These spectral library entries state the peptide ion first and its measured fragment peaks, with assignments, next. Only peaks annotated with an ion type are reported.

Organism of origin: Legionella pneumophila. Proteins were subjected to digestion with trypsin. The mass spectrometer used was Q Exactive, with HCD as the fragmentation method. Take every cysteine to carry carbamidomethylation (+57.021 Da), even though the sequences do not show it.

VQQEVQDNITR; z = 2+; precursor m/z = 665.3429
1102.550 | 100 = y9
228.134 | 80 = b2
746.380 | 68 = y6
974.491 | 64 = y8
845.448 | 56 = y7
618.321 | 40 = y5
503.294 | 32 = y4
211.108 | 32 = b2-NH3
1085.524 | 25 = y9-NH3
542.773 | 22 = y9-H2O²⁺
276.167 | 18 = y2
606.802 | 18 = y10-H2O²⁺
101.071 | 17 = imm(Q)
356.193 | 16 = b3
258.109 | 16 = int(QE)
175.119 | 15 = y1
1213.581 | 14 = y10-NH3
485.236 | 14 = b4
240.098 | 13 = int(QE-H2O)
1084.540 | 12 = y9-H2O
729.353 | 11 = y6-NH3
468.209 | 9 = b4-NH3
357.177 | 9 = int(QEV)
257.124 | 8 = int(QQ)
389.251 | 7 = y3
200.139 | 7 = a2
956.480 | 7 = y8-H2O
339.166 | 6 = b3-NH3
230.114 | 4 = int(QE-CO)
358.136 | 4 = int(QDN)
957.468 | 3 = y8-NH3
467.225 | 3 = b4-H2O
386.167 | 3 = int(QQE)
259.140 | 3 = y2-NH3
368.157 | 3 = int(QQE-H2O)
728.369 | 2 = y6-H2O
Match probability: 0.99

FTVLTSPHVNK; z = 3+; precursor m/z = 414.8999
120.081 | 100 = imm(F)
782.416 | 33 = y7
221.129 | 31 = a2
173.129 | 29 = int(TV-CO)
594.336 | 26 = y5
185.165 | 26 = int(VL-CO)
201.124 | 19 = int(TV)
895.500 | 19 = y8
681.369 | 15 = y6
231.113 | 12 = b2-H2O
249.123 | 12 = b2
213.160 | 11 = int(VL)
215.139 | 7 = int(LT)
497.283 | 7 = y4
187.144 | 6 = int(LT-CO)
129.102 | 6 = y1-H2O
183.113 | 6 = int(TV-H2O)
235.119 | 5 = int(PH)
261.156 | 5 = y2
297.672 | 5 = y5²⁺
448.254 | 4 = y8²⁺
147.113 | 4 = y1
360.224 | 4 = y3
197.129 | 3 = int(LT-H2O)
330.181 | 3 = b3-H2O
334.187 | 3 = int(PHV)
161.092 | 3 = int(TS-CO)
237.135 | 3 = int(HV)
189.087 | 3 = int(TS)
391.712 | 3 = y7²⁺
423.198 | 2 = int(TSPH)
341.188 | 2 = y6²⁺
110.072 | 2 = imm(H)
130.086 | 2 = y1-NH3
314.208 | 2 = int(TVL)
439.249 | 2 = y8-H2O²⁺
249.145 | 2 = y4²⁺
Match probability: 0.99

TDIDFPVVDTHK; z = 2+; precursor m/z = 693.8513
795.436 | 100 = y7
217.082 | 45 = b2
445.194 | 31 = b4
129.102 | 30 = y1-H2O
942.506 | 28 = y8
120.081 | 25 = imm(F)
1057.532 | 23 = y9
189.087 | 20 = a2
229.118 | 17 = int(DI)
500.247 | 16 = y4
599.315 | 15 = y5
284.172 | 14 = y2
385.219 | 13 = y3
147.113 | 7 = y1
110.072 | 6 = imm(H)
330.166 | 6 = b3
777.425 | 6 = y7-H2O
344.145 | 6 = int(DID)
201.124 | 5 = int(DI-CO)
263.103 | 5 = int(DF)
649.332 | 5 = int(PVVDTH)
427.184 | 4 = b4-H2O
197.129 | 4 = int(PV)
592.261 | 3 = b5
Match probability: 0.99